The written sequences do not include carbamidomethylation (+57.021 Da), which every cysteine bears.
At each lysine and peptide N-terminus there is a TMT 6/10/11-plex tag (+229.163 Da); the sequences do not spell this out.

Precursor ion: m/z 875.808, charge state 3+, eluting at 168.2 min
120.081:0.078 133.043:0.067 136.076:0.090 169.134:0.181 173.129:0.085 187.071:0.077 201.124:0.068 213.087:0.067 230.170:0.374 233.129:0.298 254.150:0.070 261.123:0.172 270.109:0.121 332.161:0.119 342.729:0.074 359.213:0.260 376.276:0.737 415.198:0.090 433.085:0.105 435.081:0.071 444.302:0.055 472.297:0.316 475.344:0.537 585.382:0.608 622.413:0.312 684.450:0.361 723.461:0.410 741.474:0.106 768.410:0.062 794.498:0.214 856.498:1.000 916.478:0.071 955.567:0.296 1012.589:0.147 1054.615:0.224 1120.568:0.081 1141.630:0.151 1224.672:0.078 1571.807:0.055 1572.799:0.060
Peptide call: EILVGDVGQ(deam)TVDDPYATFVK (secure, 99%)
Modifications: deamidation on Q9 | Theoretical neutral mass: 2624.3991 Da | Intensity explained: 88% | Organism: Homo sapiens | Observed mass: 2624.402 Da | Order taken from the database: T10-D13, P14-Y15
Fragment assignments:
120.081  imm(F)
136.076  imm(Y)
173.129  int TV-28
187.071  int GQ(deam)
201.124  int TV
213.087  int DP
230.170  cleaved tag
233.129  int PY-28
261.123  int PY
332.161  int PYA
359.213  b1
376.276  y1
444.302  a2
472.297  b2
475.344  y2
585.382  b3
622.413  y3
684.450  b4
723.461  y4
741.474  b5
794.498  y5
856.498  b6
955.567  b7
1012.589  b8
1054.615  y7
1141.630  b9
1224.672  b10-18
1571.807  b13
1572.799  b13 isotope

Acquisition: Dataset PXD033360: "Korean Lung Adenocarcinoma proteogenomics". Species sampled: Homo sapiens. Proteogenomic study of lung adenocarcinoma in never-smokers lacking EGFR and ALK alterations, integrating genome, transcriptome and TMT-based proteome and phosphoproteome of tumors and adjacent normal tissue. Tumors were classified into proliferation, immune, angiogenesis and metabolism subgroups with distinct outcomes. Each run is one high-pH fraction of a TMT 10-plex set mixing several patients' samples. The protein sample was treated with trypsin for digestion. Fragmentation by HCD; spectra measured on Q Exactive.